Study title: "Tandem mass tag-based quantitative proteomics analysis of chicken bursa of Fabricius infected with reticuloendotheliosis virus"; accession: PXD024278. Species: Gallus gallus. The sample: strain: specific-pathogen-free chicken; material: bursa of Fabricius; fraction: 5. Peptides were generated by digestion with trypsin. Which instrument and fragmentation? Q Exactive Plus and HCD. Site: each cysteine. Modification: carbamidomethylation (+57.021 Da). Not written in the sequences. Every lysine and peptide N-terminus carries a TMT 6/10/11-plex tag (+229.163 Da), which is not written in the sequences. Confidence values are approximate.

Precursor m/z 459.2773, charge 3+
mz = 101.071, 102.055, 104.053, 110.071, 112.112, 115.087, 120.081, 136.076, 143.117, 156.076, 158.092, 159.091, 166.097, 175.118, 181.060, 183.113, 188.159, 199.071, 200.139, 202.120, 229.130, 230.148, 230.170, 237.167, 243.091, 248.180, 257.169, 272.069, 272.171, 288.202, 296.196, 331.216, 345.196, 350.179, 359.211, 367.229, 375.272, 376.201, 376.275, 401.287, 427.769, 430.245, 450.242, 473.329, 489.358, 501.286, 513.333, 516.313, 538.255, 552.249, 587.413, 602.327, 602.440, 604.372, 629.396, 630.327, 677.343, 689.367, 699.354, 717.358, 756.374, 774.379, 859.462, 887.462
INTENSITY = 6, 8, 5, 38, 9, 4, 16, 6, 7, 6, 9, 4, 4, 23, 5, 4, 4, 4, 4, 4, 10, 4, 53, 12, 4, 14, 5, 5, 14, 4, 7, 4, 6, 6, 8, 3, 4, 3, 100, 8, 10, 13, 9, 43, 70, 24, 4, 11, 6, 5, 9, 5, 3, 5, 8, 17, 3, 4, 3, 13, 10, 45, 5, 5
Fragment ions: imm. E (102.055), intact tag (230.170), a1 (331.216), b1 (359.211), y1 (376.275), b2 (430.245), y2 (489.358), b3 (501.286), y3 (602.440), b4 (630.327), a5 (689.367), b5-H2O (699.354), b5 (717.358), b6-H2O (756.374), b6 (774.379), a7 (859.462), b7 (887.462)
Best candidate: EAAESGIIK [confident]
Molecular formula: C55[13C]8H108N12[15N]2O19; Calculated mass: 1374.8124 Da; Explained intensity: 50%; Bonds covered: 8 of 8; Protein match: Protein MON2 homolog (MON2, A0A8V0YIJ1); Position in protein: 37-45; Observed mass: 1374.810 Da; Order taken from the database: none